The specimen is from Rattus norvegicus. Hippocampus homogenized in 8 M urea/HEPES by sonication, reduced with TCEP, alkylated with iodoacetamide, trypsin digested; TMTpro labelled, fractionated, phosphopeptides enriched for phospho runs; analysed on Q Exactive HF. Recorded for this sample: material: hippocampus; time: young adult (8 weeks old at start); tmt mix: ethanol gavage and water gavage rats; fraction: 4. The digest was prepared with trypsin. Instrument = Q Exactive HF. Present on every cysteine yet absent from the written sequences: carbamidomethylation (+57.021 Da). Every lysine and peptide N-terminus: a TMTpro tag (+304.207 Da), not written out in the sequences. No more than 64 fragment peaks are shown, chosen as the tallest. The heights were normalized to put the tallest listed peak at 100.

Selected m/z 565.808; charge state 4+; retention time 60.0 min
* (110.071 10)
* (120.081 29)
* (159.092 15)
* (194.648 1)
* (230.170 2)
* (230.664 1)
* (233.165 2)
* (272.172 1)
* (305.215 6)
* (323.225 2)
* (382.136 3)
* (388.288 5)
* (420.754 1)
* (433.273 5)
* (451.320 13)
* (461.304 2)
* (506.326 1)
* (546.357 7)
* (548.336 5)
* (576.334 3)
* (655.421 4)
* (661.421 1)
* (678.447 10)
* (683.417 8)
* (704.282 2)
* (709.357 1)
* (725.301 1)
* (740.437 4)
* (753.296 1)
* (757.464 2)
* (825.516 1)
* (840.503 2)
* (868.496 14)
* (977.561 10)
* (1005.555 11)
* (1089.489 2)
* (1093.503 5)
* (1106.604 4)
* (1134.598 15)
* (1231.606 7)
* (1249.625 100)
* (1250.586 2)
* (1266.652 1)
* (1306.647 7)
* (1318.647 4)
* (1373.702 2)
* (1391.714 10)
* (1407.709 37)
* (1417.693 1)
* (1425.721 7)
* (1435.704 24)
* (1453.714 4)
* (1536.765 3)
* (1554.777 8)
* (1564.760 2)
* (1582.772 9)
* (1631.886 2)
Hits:
  QLHGQHEDWFINK (prob. 99%)
Mods: only the fixed ones
Cleavages seen: 11 of 12
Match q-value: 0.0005
Measured neutral mass: 2259.203 Da
Order not shown by the fragments: I11-N12
Explained peaks:
* (110.071 10) <imm(H)>
* (120.081 29) <imm(F)>
* (159.092 15) <imm(W)>
* (194.648 1) <n/a>
* (230.170 2) <n/a>
* (230.664 1) <n/a>
* (233.165 2) <n/a>
* (272.172 1) <n/a>
* (305.215 6) <cleaved tag>
* (323.225 2) <n/a>
* (382.136 3) <internal HED>
* (388.288 5) <n/a>
* (420.754 1) <n/a>
* (433.273 5) <b1>
* (451.320 13) <y1>
* (461.304 2) <n/a>
* (506.326 1) <n/a>
* (546.357 7) <b2>
* (548.336 5) <y2-NH3>
* (576.334 3) <n/a>
* (655.421 4) <a3>
* (661.421 1) <y3-NH3>
* (678.447 10) <y3>
* (683.417 8) <b3>
* (704.282 2) <n/a>
* (709.357 1) <b9-H2O^2>
* (725.301 1) <n/a>
* (740.437 4) <b4>
* (753.296 1) <n/a>
* (757.464 2) <n/a>
* (825.516 1) <y4>
* (840.503 2) <a5>
* (868.496 14) <b5>
* (977.561 10) <a6>
* (1005.555 11) <b6>
* (1089.489 2) <n/a>
* (1093.503 5) <n/a>
* (1106.604 4) <a7>
* (1134.598 15) <b7>
* (1231.606 7) <b8-H2O>
* (1249.625 100) <b8>
* (1250.586 2) <n/a>
* (1266.652 1) <n/a>
* (1306.647 7) <n/a>
* (1318.647 4) <n/a>
* (1373.702 2) <n/a>
* (1391.714 10) <n/a>
* (1407.709 37) <a9>
* (1417.693 1) <b9-H2O>
* (1425.721 7) <n/a>
* (1435.704 24) <b9>
* (1453.714 4) <n/a>
* (1536.765 3) <n/a>
* (1554.777 8) <a10>
* (1564.760 2) <b10-H2O>
* (1582.772 9) <b10>
* (1631.886 2) <n/a>